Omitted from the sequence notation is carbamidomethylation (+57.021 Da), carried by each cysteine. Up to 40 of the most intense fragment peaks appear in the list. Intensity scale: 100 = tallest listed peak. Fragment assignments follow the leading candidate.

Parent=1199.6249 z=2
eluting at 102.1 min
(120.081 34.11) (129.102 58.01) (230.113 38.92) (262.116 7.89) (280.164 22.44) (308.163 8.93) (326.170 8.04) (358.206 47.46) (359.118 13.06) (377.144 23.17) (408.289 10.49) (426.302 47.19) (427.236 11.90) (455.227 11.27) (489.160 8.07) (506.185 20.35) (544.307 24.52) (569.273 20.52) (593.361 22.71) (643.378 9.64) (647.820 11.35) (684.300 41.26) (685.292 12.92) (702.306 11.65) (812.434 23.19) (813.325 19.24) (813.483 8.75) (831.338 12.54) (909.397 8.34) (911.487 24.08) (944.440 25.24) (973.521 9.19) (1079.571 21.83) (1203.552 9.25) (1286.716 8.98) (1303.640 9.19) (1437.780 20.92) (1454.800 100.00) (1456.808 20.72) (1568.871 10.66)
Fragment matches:
m/z 120.081: immonium F
m/z 230.113: y2
m/z 262.116: FN internal
m/z 308.163: b3-H2O
m/z 326.170: b3
m/z 358.206: y3
m/z 359.118: NDE internal
m/z 377.144: FND internal
m/z 455.227: b4-H2O
m/z 506.185: FNDE internal
m/z 544.307: y5
m/z 569.273: b5-H2O
m/z 643.378: y6
m/z 684.300: b6-H2O
m/z 685.292: b6-NH3
m/z 702.306: b6
m/z 813.483: y8
m/z 831.338: b7
m/z 944.440: b8
m/z 973.521: y9
m/z 1286.716: y12
m/z 1437.780: y14-NH3
m/z 1454.800: y14
Rank 1: EPVFNDELPASILCGIVSVKPN, probability 99%
PTMs: only the fixed ones; Calculated mass: 2397.2250 Da; Mass error: +4.3 ppm; Explained intensity: 61%; Cleavages seen: 11 of 21; Protein: Flavin-containing monooxygenase 3 (FMO3, P31513); Position in protein: 281-302; Protein's organism: Homo sapiens

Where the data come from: Organism of origin: Homo sapiens. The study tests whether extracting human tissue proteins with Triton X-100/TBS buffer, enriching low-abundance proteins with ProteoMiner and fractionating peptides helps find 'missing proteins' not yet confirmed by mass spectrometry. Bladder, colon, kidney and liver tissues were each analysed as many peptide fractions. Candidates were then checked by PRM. Experimental condition: material: liver tissue; method: LC-MS/MS, Q Exactive HF. Fragment ions were generated by HCD.